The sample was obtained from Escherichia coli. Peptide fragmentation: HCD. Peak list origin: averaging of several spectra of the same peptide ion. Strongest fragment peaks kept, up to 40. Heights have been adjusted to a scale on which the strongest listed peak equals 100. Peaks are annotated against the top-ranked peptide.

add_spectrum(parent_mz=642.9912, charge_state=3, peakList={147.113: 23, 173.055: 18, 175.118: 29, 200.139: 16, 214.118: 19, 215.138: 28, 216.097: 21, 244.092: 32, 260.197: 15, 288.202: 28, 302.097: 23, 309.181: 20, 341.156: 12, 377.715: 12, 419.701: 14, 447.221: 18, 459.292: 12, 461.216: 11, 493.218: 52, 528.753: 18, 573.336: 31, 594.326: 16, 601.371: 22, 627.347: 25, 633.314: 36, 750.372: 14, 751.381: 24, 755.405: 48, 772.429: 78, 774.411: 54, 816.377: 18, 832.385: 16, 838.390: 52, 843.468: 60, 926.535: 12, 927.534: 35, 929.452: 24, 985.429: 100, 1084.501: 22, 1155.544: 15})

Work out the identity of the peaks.
147.11 is y1; 215.14 is a2; 260.20 is y2; 419.70 is b7^2; 459.29 is y4; 493.22 is b8^2; 573.34 is y5; 594.33 is b5; 627.35 is y6-NH3; 755.41 is y7-NH3; 772.43 is y7; 838.39 is b7; 843.47 is y8; 985.43 is b8; 1084.50 is b9; 1155.54 is b10

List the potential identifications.
IETHLEDM(+15.99)VAQANAQLK
ID confidence: 99%

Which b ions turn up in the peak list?
b5, b7, b8, b9 and b10.

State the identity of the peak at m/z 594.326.
m/z 594.326: b5, the first 5 residues (IETHL), charge 1+.

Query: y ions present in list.
y1, y2, y4, y5, y7 and y8.

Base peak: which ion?
m/z 985.429 is identified as b8, representing the first 8 residues (IETHLEDM), charge 1+.